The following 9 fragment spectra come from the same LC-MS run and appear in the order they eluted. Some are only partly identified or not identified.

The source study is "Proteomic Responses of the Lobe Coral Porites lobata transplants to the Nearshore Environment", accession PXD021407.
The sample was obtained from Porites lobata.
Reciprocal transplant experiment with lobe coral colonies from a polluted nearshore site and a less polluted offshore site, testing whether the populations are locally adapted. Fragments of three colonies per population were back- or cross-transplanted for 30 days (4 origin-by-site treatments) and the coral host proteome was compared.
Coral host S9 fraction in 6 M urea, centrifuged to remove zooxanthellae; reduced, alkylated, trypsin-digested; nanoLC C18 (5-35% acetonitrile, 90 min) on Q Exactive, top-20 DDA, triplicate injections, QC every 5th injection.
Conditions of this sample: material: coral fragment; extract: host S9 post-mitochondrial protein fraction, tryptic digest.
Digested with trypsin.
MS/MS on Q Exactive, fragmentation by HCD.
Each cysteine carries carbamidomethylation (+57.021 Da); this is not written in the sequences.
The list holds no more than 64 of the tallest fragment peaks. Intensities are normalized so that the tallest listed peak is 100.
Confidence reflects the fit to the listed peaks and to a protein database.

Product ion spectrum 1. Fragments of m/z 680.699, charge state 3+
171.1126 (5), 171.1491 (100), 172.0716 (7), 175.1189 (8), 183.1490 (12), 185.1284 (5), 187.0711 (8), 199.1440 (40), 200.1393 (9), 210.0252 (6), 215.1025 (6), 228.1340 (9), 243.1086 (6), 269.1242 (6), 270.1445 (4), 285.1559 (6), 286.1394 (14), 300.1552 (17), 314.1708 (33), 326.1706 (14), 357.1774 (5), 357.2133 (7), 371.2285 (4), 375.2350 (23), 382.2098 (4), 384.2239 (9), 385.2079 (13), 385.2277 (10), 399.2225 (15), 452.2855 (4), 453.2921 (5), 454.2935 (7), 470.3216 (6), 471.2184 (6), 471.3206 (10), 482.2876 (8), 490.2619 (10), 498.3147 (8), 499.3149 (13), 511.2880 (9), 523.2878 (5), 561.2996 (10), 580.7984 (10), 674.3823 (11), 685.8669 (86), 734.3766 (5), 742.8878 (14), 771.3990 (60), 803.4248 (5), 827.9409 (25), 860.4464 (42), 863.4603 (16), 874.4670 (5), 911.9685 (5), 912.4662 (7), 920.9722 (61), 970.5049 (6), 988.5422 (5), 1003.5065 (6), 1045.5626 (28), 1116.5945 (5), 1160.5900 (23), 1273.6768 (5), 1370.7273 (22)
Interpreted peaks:
- internal-LG, 171.11
- a2, 171.15
- internal-GN, 172.07
- y1, 175.12
- internal-AL, 185.13
- internal-DA, 187.07
- b2, 199.14
- internal-VD, 215.10
- internal-GNP, 269.12
- internal-LGN, 285.16
- internal-VDA, 286.14
- internal-DAL, 300.16
- b3, 314.17
- internal-PID, 326.17
- internal-DALG, 357.18
- a4, 357.21
- y3, 375.24
- internal-LGNP, 382.21
- b4, 385.21
- internal-VDAL, 399.22
- y4, 490.26
- internal-PIDGK, 511.29
- y10++, 523.29
- y5, 561.30
- y11++, 580.80
- y6, 674.38
- y13++, 685.87
- y14-NH3++, 734.38
- y14++, 742.89
- y15++, 771.40
- y7, 803.42
- y16++, 827.94
- y8, 860.45
- y17++, 863.46
- y18-H2O++, 911.97
- y18-NH3++, 912.47
- y18++, 920.97
- y19++, 970.50
- y9, 988.54
- y10, 1045.56
- y11, 1160.59
- y12, 1273.68
- y13, 1370.73
Suggested sequence: VVDALGNPIDGKGELADVTR picked at isotope +1
ID confidence: 0.99
Molecular formula: C87H147N25O31
Organism: Porites lobata
Neutral mass: 2039.075 Da (M+1 peak)

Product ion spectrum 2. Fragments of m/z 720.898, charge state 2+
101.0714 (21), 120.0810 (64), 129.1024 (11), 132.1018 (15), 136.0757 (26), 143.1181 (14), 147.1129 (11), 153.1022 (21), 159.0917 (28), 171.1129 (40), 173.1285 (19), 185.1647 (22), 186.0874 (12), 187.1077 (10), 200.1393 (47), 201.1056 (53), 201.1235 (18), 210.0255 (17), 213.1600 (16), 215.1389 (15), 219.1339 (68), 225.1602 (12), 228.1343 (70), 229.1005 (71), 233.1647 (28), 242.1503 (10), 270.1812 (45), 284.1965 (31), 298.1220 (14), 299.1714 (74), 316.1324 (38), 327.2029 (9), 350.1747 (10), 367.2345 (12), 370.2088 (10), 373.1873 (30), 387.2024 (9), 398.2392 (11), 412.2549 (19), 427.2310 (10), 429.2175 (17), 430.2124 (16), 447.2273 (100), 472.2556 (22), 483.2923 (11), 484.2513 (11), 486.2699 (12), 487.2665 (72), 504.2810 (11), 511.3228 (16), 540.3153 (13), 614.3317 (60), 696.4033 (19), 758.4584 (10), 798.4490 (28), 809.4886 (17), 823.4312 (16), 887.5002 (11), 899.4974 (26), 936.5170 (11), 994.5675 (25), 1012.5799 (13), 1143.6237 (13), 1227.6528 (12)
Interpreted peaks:
- immonium Q, 101.07
- y1, 132.10
- a2, 143.12
- b2-H2O, 153.10
- b2, 171.11
- internal-AGG, 186.09
- y2-H2O, 201.12
- y2, 219.13
- internal-GGI, 228.13
- internal-LGA, 242.15
- b3, 270.18
- internal-AVL, 284.20
- internal-PMS-H2O, 298.12
- internal-IGQ, 299.17
- internal-PMS, 316.13
- y3, 350.17
- y4-H2O, 429.22
- y4, 447.23
- b6, 511.32
- b9, 696.40
- b10, 809.49
- b12, 994.57
Suggested sequence: VAVLGAAGGIGQPMSL
ID confidence: 0.99
Molecular formula: C63H109N17O19S
Organism: Porites lobata
Neutral mass: 1439.781 Da

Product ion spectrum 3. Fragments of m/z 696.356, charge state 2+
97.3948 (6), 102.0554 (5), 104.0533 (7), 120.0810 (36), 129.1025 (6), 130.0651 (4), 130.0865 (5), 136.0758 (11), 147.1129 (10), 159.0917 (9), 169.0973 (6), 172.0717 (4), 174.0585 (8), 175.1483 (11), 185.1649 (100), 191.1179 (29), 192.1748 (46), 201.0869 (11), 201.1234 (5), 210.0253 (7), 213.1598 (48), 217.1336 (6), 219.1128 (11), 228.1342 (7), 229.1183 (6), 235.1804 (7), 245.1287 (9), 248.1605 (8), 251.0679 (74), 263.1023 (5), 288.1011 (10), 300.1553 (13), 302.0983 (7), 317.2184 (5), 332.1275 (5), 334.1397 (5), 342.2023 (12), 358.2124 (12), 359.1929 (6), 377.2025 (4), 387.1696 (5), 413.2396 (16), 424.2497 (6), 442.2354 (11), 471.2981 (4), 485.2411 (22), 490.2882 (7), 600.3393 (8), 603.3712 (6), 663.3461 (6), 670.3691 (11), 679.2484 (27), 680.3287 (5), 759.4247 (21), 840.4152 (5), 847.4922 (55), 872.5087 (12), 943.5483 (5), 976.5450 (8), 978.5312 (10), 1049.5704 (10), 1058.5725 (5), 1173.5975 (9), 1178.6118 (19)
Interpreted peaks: -
Suggested sequence: no peptide assigned
Neutral mass: 1390.697 Da

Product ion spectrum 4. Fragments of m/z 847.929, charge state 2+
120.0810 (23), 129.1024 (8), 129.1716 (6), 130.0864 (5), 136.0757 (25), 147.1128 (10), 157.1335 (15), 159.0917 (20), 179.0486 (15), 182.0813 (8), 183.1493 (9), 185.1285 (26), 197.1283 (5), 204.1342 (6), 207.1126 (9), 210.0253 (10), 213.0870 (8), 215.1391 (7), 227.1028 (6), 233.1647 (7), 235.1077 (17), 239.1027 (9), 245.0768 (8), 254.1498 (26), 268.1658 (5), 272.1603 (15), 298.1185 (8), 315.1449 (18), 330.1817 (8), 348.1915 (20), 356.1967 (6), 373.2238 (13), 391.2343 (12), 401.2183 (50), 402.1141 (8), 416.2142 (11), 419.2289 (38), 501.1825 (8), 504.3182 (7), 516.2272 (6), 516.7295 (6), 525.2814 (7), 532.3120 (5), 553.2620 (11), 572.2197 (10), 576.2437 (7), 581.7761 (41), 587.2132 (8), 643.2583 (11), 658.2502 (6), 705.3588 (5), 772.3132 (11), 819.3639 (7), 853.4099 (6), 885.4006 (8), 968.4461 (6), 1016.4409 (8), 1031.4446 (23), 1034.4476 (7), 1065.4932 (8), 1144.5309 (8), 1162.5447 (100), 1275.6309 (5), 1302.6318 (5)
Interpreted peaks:
- immonium F, 120.08
- y1-H2O, 129.10
- y1-NH3, 130.09
- y1, 147.11
- a2, 157.13
- b2, 185.13
- internal-SF-CO, 207.11
- internal-PD, 213.09
- internal-SF, 235.11
- b3-H2O, 254.15
- b3, 272.16
- internal-ISF-H2O, 330.18
- internal-ISF, 348.19
- y3-H2O, 373.22
- y3, 391.23
- b4-H2O, 401.22
- b4, 419.23
- a5, 504.32
- b5, 532.31
- y10++, 581.78
- y7, 853.41
- y8, 968.45
- y9, 1065.49
- y10-H2O, 1144.53
- y10, 1162.54
- y11, 1275.63
Suggested sequence: AISFIPPDGEFELMK picked at isotope +1
ID confidence: 0.99
Molecular formula: C79H120N16O23S
Organism: Porites lobata
Neutral mass: 1693.843 Da (M+1 peak)

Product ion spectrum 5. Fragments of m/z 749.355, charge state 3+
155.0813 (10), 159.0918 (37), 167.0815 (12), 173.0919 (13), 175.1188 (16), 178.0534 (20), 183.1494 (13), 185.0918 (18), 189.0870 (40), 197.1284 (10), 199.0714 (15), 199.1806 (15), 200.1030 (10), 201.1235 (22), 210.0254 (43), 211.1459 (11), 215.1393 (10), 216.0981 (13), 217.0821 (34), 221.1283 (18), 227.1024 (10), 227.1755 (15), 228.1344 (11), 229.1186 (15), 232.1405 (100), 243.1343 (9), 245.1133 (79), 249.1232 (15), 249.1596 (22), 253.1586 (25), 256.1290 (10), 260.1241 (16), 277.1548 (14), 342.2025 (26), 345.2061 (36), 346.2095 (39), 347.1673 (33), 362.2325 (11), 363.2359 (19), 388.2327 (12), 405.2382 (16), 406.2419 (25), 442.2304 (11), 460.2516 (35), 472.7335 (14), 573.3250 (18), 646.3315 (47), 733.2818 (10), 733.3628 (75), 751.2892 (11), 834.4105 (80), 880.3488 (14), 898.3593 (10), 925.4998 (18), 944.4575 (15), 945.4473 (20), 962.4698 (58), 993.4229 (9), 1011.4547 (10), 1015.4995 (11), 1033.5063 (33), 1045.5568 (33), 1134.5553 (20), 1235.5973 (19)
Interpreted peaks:
- internal-TA-H2O, 155.08
- immonium W, 159.09
- internal-TA, 173.09
- y1, 175.12
- a2, 189.09
- internal-IT-H2O, 197.13
- b2-H2O, 199.07
- internal-AQ, 200.10
- internal-LD-CO, 201.12
- internal-IT, 215.14
- internal-SQ, 216.10
- b2, 217.08
- internal-LD, 229.12
- y2, 232.14
- y3, 347.17
- y4, 460.25
- y8-H2O++, 472.73
- y5, 646.33
- b7-H2O, 733.28
- y6, 733.36
- b7, 751.29
- y7, 834.41
- b8-H2O, 880.35
- b8, 898.36
- y8-H2O, 944.46
- y8-NH3, 945.45
- y8, 962.47
- b9-H2O, 993.42
- y9, 1033.51
- y10, 1134.56
- y11, 1235.60
Suggested sequence: DTN[Deamidated]GSQFFITTAQTSWLDGR
ID confidence: 0.80
Other contenders: DTNGSQ[Deamidated]FFITTAQTSWLDGR [0.10]
The doubt is over which residue is modified.
Organism: Porites lobata
Neutral mass: 2245.043 Da

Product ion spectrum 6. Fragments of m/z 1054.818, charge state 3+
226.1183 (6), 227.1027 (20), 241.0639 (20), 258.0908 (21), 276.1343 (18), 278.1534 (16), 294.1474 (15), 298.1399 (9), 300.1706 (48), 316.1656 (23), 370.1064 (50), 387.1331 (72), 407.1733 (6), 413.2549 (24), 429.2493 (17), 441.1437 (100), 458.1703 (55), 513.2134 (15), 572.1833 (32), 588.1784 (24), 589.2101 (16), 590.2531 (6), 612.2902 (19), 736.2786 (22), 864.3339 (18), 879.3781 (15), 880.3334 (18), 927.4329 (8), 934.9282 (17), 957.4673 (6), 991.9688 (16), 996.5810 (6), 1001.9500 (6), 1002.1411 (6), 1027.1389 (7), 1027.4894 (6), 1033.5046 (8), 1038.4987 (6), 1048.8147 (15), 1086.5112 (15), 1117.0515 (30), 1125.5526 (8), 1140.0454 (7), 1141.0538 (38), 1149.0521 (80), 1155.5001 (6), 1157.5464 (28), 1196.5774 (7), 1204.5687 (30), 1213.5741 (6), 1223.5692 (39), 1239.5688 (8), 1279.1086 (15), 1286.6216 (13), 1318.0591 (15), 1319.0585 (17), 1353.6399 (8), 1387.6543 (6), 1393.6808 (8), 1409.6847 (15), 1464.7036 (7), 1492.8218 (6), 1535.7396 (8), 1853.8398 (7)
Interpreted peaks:
- b2, 258.09
- y2, 278.15
- internal-PEA, 298.14
- internal-PAF, 316.17
- b3, 387.13
- internal-MFQ, 407.17
- internal-PAFL, 429.25
- b4, 458.17
- b5, 589.21
- y10++, 612.29
- b6, 736.28
- b7, 864.33
- y17++, 934.93
- y8, 957.47
- y9, 1086.51
- y21-CH4SO++, 1117.05
- y21-H2O++, 1140.05
- y21++, 1149.05
- y22-NH3++, 1204.57
- y10, 1223.57
- y23++, 1286.62
- y25++, 1387.65
- y12, 1393.68
- y13, 1464.70
- y14, 1535.74
Suggested sequence: CPEAMFQPAFLGM[Oxidation]EAAGIHETTYNSIMK picked at isotope +2
ID confidence: 0.98
Molecular formula: C138H210N34O43S4
Neutral mass: 3161.432 Da (M+2 peak)

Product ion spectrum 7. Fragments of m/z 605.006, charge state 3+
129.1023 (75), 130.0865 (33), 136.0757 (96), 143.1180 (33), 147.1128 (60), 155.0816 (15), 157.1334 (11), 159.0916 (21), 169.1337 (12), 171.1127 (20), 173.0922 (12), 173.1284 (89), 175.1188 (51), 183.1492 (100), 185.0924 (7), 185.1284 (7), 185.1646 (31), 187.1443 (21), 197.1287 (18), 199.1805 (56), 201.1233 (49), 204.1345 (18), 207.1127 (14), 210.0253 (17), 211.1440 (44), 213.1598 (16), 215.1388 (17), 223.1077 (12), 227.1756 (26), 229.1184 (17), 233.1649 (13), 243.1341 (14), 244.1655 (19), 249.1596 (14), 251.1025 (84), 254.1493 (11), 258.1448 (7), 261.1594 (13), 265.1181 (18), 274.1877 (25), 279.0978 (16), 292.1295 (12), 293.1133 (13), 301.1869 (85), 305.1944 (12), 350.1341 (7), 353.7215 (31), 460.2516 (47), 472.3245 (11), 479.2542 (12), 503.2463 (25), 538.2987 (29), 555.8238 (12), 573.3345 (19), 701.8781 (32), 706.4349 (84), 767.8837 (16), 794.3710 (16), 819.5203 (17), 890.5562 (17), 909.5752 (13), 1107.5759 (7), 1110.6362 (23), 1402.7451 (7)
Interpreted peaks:
- immonium Y, 136.08
- a2, 173.13
- y1, 175.12
- b2, 201.12
- internal-GYA, 292.13
- y5++, 305.19
- internal-YEG, 350.13
- y6++, 353.72
- y4, 472.32
- internal-PIYE, 503.25
- y14+++, 538.30
- y10++, 555.82
- y12++, 701.88
- y6, 706.43
- y7, 819.52
- y8, 890.56
- b10, 1107.58
- y10, 1110.64
- y12, 1402.75
Suggested sequence: TVPIYEGYALPHAIIR
ID confidence: 0.50
Other contenders: TVPIYEGYALPHAILR [0.50]
These differ only by I and L, which have the same mass.
Neutral mass: 1811.996 Da

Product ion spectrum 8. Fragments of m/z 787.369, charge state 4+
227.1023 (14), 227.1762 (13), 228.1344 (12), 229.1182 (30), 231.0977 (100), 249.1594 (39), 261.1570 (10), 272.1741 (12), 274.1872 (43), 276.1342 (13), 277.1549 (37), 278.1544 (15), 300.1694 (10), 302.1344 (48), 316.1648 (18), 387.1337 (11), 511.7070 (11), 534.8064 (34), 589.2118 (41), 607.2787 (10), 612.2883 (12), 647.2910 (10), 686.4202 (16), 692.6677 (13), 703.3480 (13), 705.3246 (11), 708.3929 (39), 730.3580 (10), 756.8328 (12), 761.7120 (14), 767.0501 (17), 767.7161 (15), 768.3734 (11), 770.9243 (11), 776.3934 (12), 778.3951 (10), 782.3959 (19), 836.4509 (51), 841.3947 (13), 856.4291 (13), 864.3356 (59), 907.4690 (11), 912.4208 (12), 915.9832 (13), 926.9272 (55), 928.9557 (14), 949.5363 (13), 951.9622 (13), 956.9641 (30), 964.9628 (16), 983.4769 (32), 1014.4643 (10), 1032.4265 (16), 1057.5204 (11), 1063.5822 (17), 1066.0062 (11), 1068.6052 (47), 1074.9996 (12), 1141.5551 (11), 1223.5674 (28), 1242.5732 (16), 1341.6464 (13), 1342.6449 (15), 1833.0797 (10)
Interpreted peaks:
- y2, 278.15
- internal-PAF, 316.16
- b3, 387.13
- b5, 589.21
- y10++, 612.29
- y14++, 768.37
- y7, 856.43
- b7, 864.34
- y17++, 926.93
- y18++, 983.48
- b9, 1032.43
- y10, 1223.57
Suggested sequence: CPEAMFQPAFLGMEAAGIHETTYNSIMK picked at isotope +2
ID confidence: 0.90
Molecular formula: C138H210N34O42S4
Neutral mass: 3145.447 Da (M+2 peak)

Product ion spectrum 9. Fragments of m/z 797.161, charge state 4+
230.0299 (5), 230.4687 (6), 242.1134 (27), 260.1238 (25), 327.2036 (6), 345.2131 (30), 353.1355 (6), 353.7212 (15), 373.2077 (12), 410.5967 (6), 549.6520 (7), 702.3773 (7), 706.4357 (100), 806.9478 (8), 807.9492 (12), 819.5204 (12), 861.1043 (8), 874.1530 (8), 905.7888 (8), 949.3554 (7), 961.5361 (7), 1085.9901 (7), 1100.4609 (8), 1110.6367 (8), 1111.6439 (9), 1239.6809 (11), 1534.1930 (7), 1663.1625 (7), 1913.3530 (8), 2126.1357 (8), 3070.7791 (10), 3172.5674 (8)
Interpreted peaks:
- b3-H2O, 242.11
- b3, 260.12
- a4, 345.21
- y6++, 353.72
- b4, 373.21
- y6, 706.44
- y14++, 806.95
- y7, 819.52
- y10, 1110.64
- y10 M+1, 1111.64
- y11, 1239.68
Suggested sequence: TTGIVFDSGDGVSHTVPIYEGYALPHAILR
ID confidence: 0.50
Other contenders: something else [0.50]
Neutral mass: 3184.615 Da